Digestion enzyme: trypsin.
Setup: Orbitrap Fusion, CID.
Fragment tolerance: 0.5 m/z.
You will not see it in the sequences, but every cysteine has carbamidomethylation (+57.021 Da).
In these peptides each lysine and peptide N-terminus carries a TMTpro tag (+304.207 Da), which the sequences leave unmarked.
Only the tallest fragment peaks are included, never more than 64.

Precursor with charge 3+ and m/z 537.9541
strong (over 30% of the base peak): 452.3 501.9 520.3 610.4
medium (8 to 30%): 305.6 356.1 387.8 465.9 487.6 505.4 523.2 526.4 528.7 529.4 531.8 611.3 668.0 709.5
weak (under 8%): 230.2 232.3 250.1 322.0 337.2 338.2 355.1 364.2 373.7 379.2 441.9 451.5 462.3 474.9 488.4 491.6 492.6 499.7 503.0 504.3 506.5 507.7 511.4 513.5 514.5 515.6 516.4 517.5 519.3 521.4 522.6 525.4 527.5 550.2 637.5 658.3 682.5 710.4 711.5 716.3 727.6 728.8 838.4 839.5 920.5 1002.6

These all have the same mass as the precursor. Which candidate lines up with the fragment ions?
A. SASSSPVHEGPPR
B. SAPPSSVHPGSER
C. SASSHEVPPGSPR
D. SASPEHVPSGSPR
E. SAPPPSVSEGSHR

C fits best. The matched b and y ions number 7 for A, 4 for B, 14 for C, 5 for D and 2 for E.

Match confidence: firm, 98%
Fragment ions:
* 501.9 = b7++
* 452.3 = b6++
* 610.4 = y6
* 531.8 = y10++
* 611.3 = y6 13C
* 305.6 = y6++
* 387.8 = b5++
* 709.5 = y7
* 523.2 = y10-NH3++ or y10-H2O++
* 364.2 = a1
* 838.4 = y8
* 710.4 = y7 13C
* 637.5 = b4
* 1002.6 = b7
* 839.5 = y8 13C